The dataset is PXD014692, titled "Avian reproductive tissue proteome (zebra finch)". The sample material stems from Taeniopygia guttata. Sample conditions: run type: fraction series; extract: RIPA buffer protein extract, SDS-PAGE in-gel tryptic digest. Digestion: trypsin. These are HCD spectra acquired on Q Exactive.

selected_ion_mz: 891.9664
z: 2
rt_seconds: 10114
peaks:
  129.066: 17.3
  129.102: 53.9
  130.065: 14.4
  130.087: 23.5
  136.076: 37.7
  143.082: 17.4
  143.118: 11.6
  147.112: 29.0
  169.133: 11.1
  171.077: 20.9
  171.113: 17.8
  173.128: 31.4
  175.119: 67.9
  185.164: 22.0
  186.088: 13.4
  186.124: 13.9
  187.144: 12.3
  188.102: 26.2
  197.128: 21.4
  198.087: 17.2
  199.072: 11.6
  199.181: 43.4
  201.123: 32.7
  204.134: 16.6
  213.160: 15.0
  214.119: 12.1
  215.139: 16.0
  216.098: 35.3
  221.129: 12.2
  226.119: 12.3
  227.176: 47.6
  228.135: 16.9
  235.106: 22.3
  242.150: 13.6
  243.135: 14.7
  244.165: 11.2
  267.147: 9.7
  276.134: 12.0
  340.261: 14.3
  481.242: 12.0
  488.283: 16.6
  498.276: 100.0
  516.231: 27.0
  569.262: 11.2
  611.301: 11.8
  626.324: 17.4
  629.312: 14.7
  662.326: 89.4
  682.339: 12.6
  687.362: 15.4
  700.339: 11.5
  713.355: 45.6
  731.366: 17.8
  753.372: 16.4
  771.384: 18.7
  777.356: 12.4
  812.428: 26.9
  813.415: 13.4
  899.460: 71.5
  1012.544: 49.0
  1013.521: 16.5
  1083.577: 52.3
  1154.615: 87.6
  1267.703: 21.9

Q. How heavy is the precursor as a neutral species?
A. Neutral mass: 1781.918 Da; formula: (m/z − 1.00728) × 2.

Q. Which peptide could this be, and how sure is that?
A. SIEDAIAALSVSQPPER (99%)

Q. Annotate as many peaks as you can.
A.
mz,ion
175.119,y1
626.324,y5
713.355,y6
812.428,y7
899.460,y8
1012.544,y9
1083.577,y10
1154.615,y11
1267.703,y12
201.123,b2
516.231,b5
629.312,b6
771.384,b8
481.242,y4-NH3
611.301,b6-H2O
682.339,b7-H2O
753.372,b8-H2O
173.128,a2
143.082,internal AA
188.102,internal SQ-CO
198.087,internal SQ-H2O
215.139,internal IE-CO
216.098,internal SQ
226.119,internal QP
243.135,internal IE

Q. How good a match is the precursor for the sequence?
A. theoretical_mz=891.9652; error=+1.3 ppm.

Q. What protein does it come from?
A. Coiled-coil domain containing 124 (A0A674H7N0), residues 143 to 159.

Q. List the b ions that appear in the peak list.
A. b2, b5, b6 and b8.